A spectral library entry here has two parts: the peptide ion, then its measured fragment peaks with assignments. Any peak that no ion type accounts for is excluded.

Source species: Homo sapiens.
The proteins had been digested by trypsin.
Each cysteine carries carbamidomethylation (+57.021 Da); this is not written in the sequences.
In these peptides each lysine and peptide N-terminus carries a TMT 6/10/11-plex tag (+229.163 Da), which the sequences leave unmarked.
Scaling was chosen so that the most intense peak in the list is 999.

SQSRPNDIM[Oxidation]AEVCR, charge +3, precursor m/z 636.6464
112.0871 [287] [immonium R-NH3]
133.0430 [285] [immonium C(cam)]
158.0924 [249] [y1-NH3]
175.1190 [999] [y1]
212.1035 [159] [int(PN)]
230.1701 [427] [tag ion]
317.2016 [197] [b1]
318.1233 [541] [y2-NH3]
327.1300 [445] [int(PND)]
335.1496 [153] [y2]
434.2183 [519] [y3]
445.2605 [330] [b2]
532.2943 [209] [b3]
563.2579 [131] [y4]
615.3173 [205] [precursor-CH4SO 3+]
634.2968 [357] [y5]
671.3675 [673] [b4-NH3]
688.3923 [263] [b4]
717.3351 [738] [y6-CH4SO]
830.4181 [575] [y7-CH4SO]
986.5227 [278] [a7]
997.4922 [197] [b7-NH3]
1014.5169 [932] [b7]
1156.5431 [271] [y10-CH4SO]
1210.6348 [128] [b9-CH4SO]
1281.6799 [148] [b10-CH4SO]
1410.7207 [363] [b11-CH4SO]
Confidence in the match: 99%

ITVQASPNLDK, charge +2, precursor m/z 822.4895
230.1701 [999] [tag ion]
315.2581 [204] [a1]
343.2531 [232] [b1]
376.2751 [782] [y1]
444.3032 [203] [b2]
671.4346 [128] [b4]
815.4832 [481] [y5]
829.5037 [130] [b6]
Confidence in the match: 99%

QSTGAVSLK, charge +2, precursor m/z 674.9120
230.1703 [999] [tag ion]
330.2337 [227] [a1]
358.2288 [302] [b1]
376.2788 [329] [y1]
445.2607 [92] [b2]
546.3014 [52] [b3]
576.3889 [345] [y3]
603.3325 [214] [b4]
746.4957 [57] [y5]
773.4386 [259] [b6]
803.5159 [77] [y6]
860.4703 [90] [b7]
904.5635 [62] [y7]
991.5900 [268] [y8]
Confidence in the match: 99%

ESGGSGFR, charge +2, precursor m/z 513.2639
112.0874 [185] [immonium R-NH3]
120.0809 [999] [immonium F]
158.0923 [363] [y1-NH3]
175.1189 [791] [y1]
177.1024 [122] [int(GF-CO)]
205.0965 [54] [int(GF)]
230.1701 [649] [tag ion]
305.1596 [163] [y2-NH3]
331.2193 [178] [a1]
359.2116 [235] [b1]
362.1819 [99] [y3-NH3]
446.2460 [92] [b2]
503.2635 [109] [b3]
560.2884 [214] [b4]
580.2889 [87] [y6]
619.3271 [128] [a5]
629.3097 [69] [b5-H2O]
647.3212 [232] [b5]
667.3159 [537] [y7]
676.3491 [135] [a6]
686.3257 [97] [b6-H2O]
704.3402 [683] [b6]
Confidence in the match: 99%